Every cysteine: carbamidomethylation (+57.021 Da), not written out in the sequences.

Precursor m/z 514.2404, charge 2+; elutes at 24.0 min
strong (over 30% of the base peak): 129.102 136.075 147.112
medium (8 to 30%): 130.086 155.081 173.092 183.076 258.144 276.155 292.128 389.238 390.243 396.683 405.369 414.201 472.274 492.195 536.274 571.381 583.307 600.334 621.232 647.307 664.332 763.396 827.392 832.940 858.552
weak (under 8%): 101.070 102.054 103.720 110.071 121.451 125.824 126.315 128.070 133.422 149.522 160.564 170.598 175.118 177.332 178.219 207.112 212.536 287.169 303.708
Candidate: EAYQM[Oxidation]LEK - very high
Formula: C44H70N10O16S
Precursor error: -2.9 ppm
Explained intensity: 68%
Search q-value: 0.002
Protein match: 2OG-Fe(II) oxygenase (Fjoh_2839, A5FG14)
Organism: Flavobacterium johnsoniae
Observed mass: 1026.466 Da
Residues whose order the peaks leave open: E1-A2
What each peak is:
Y immonium 136.075
y1-H2O 129.102
y1 147.112
y4 536.274
y5 664.332
b2-H2O 183.076
y5-NH3 647.307
y1-NH3 130.086
a2 173.092
y6 827.392
y6-CH4SO 763.396
internal-YQ 292.128
y2-H2O 258.144
y4-CH4SO 472.274
y3 389.238
y2 276.155
y5-CH4SO 600.334
y6²⁺ 414.201
b5-H2O 621.232
a1 102.054
Q immonium 101.070

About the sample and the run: Sampled organism(s): Flavobacterium johnsoniae UW101. Experimental condition: strain: UW101; extract: SDS-PAGE gel bands, trypsin digest. The sample was digested using trypsin. Mass spectrometer used: Orbitrap Fusion Lumos.